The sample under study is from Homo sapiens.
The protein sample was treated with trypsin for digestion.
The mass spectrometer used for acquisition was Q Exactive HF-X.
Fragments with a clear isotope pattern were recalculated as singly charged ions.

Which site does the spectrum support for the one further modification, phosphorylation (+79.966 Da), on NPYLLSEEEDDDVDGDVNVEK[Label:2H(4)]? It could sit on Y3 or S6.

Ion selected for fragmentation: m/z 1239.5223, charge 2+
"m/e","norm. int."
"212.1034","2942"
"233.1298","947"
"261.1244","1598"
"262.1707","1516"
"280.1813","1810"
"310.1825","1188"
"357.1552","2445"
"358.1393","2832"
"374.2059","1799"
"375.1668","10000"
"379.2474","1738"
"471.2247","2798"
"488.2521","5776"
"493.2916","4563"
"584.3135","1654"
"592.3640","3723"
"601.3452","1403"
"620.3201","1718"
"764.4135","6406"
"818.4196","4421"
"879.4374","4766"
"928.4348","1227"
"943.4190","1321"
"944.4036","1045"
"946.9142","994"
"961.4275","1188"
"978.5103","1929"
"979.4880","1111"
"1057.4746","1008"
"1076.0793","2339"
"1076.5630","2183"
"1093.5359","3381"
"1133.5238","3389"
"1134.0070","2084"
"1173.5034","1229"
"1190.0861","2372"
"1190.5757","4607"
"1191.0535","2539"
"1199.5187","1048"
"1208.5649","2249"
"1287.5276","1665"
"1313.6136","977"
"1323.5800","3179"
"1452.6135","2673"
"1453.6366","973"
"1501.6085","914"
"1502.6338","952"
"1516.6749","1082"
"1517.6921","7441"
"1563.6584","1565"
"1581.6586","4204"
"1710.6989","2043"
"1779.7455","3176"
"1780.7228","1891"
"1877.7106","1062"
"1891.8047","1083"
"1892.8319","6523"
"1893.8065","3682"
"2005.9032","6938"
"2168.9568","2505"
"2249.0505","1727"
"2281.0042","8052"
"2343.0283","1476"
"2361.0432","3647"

It is S6, and not Y3, that fits b3 at 375.1668, b4 at 488.2521 and b5 at 601.3452. The modified residue is S6: NPYLLS[Phospho]EEEDDDVDGDVNVEK[Label:2H(4)].

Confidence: 99%
Peaks accounted for: b3 (375.1668), y18-H3PO4 (2005.9032), y17-H3PO4 (1892.8319), y7 (764.4135), b4 (488.2521), y8 (879.4374), y4 (493.2916), y14 (1581.6586), y5 (592.3640), y20-H3PO4^2 (1133.5238), y10 (1093.5359), y12 (1323.5800), y16-H3PO4 (1779.7455), b2 (212.1034), b3-NH3 (358.1393), b4-NH3 (471.2247), y13 (1452.6135), y19-H3PO4 (2168.9568), b3-H2O (357.1552), y11 (1208.5649), y15 (1710.6989), y9 (978.5103), y2 (280.1813), int(PYL) (374.2059), y3 (379.2474), b11-H3PO4 (1287.5276), b5-NH3 (584.3135), int(PY) (261.1244), y14-H2O (1563.6584), y2-H2O (262.1707), b5 (601.3452), y20-H2O^2 (1173.5034), b8-H3PO4 (928.4348), y16 (1877.7106), b9-H3PO4 (1057.4746), y17-H3PO4^2 (946.9142), int(PY-CO) (233.1298), b13-H3PO4 (1501.6085)